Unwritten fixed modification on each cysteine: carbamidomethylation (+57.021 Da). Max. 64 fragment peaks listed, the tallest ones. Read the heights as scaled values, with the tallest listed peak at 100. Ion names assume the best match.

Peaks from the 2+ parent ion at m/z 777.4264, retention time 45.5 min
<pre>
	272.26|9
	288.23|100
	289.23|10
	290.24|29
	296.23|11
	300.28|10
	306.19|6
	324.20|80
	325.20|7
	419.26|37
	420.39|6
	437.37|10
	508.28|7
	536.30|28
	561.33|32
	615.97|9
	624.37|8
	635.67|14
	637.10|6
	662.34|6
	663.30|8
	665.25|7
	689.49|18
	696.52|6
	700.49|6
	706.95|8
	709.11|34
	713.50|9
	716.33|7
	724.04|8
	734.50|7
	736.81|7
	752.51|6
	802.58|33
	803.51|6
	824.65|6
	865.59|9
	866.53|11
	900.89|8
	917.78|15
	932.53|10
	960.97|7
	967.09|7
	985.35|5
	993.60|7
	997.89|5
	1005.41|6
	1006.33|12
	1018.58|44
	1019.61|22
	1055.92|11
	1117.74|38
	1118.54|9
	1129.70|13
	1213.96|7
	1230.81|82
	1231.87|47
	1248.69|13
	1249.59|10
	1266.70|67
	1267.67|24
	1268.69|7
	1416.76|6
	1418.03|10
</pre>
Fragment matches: 288.23 is y2, 296.23 is a2, 306.19 is b2-H2O, 324.20 is b2, 419.26 is b3-H2O, 420.39 is b3-H2O M+1, 437.37 is b3, 508.28 is a4, 536.30 is b4, 561.33 is y5, 615.97 is y11²⁺, 689.49 is y6, 709.11 is y12²⁺, 734.50 is b6-H2O, 752.51 is b6, 802.58 is y7, 803.51 is y7 M+1, 865.59 is b7, 993.60 is b8, 1018.58 is y9, 1019.61 is y9 M+1, 1117.74 is y10, 1230.81 is y11, 1231.87 is y11 M+1, 1248.69 is b11-H2O, 1249.59 is b11-H2O M+1, 1266.70 is b11, 1267.67 is b11 M+1, 1416.76 is y12
Suggested sequence: HWLVTDIKGTDIR 99%
Mods: none | Formula: C70H112N20O20 | Intensity explained: 72% | Backbone bonds with an ion: 8 of 12 | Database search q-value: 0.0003 | Neutral mass: 1552.838 Da | Order not shown by the fragments: T5-D6, G9-D11, I12-R13

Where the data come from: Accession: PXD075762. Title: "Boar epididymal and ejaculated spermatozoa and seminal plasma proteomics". The sample was prepared from Sus scrofa domesticus. The sample: strain: Pietrain; material: epididymal spermatozoa; health: mature fertile; fraction: gel band 16; extract: SDS extraction, SDS-PAGE in-gel tryptic digest. Proteins were proteolysed with trypsin. The peptide ions were fragmented by CID; the mass spectrometer was LTQ Orbitrap Velos. MS2 resolution: low (0.5 m/z tolerance).